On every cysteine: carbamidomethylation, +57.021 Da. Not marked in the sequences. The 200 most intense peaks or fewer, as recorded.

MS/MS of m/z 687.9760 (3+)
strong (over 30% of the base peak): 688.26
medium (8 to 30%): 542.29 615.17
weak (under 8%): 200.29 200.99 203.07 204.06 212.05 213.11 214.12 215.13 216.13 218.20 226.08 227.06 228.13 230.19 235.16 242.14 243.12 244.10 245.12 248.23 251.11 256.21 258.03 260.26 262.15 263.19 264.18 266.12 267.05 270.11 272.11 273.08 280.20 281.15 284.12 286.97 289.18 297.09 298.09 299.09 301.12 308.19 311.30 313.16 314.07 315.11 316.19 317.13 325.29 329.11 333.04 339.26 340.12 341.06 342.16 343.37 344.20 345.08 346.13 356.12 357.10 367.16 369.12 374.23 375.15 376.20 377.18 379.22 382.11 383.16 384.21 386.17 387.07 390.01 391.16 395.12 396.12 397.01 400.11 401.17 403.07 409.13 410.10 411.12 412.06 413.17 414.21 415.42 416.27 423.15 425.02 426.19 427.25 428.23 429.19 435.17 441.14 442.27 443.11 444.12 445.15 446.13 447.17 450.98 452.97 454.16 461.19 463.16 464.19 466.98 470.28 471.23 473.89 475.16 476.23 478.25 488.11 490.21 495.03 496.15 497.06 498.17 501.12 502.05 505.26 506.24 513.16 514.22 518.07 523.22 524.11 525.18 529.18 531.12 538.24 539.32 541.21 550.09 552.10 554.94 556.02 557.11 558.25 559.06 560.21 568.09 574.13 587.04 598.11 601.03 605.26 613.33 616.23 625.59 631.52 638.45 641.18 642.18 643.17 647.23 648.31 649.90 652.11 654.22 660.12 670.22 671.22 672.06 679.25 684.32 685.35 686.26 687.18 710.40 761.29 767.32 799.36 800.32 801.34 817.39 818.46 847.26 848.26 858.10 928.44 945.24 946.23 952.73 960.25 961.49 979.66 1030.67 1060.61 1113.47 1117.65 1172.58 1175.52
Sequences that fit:
1) GAHIYVCGDGSQMAPDVER, probability 99%
PTMs: only the fixed ones
Elemental formula: C85H132N26O30S2
Precursor error: +0.9 ppm
Matched intensity: 11%
Bond coverage: 8 of 18
Protein: Bifunctional cytochrome P450/NADPH--P450 reductase 2 (cypB, O08336)
Location: 998-1016
Measured neutral mass: 2060.906 Da
Fragment annotation: b(3) at 266.12, b(5)^2 at 272.11, y(5)^2 at 308.19, b(4) at 379.22, y(3) at 403.07, y(7)^2 at 409.13, y(4)-NH3 at 501.12, y(4) at 518.07, b(5) at 542.29, y(5) at 615.17, y(5) M+1 at 616.23, b(7) at 801.34, y(7) at 817.39, y(7) M+1 at 818.46

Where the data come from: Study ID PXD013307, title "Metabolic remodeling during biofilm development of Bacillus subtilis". Source organism: Bacillus subtilis subsp. subtilis NCIB 3610 = ATCC 6051 = DSM 10. Sample details: strain: NCIB 3610; material: pellicle biofilm cells; time: 28 h. Protease for the digest: trypsin. Fragmentation was done with HCD. Fragments were measured at unit resolution, so match them within 0.5 m/z.